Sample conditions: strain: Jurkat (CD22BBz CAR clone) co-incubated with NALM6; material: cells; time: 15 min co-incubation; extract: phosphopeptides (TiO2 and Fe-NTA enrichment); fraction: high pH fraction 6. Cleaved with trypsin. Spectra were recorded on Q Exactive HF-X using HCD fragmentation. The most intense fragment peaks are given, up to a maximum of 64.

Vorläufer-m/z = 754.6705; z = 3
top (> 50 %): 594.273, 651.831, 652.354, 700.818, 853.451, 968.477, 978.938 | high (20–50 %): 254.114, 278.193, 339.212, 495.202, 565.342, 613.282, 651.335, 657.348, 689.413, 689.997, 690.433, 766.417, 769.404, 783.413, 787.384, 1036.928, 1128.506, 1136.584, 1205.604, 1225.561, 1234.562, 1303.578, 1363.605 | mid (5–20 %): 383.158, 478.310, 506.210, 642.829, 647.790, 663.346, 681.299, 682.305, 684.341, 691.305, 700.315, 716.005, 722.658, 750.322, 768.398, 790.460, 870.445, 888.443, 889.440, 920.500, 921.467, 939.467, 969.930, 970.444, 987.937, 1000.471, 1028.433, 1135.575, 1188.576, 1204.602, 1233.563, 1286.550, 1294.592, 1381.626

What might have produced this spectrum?
GK[Label:2H(4)]PMEHVSS[Phospho]PC[Carbamidomethyl]DSNSSSLPR[Label:13C(6)], probability 0.98

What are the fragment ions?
{"y2": 278.19, "y4": 478.31, "int PMEH": 495.20, "y5": 565.34, "int PMEHV": 594.27, "y11++": 613.28, "y12-H3PO4++": 647.79, "b6": 684.34, "y13-H3PO4++": 691.31, "y7": 766.42, "b7": 783.41, "y8": 853.45, "b8": 870.45, "b9-H3PO4": 939.47, "y9": 968.48, "y18-H3PO4++": 987.94, "y18++": 1036.93, "y10": 1128.51, "y11": 1225.56, "y12-H3PO4": 1294.59, "y13-H3PO4": 1381.63}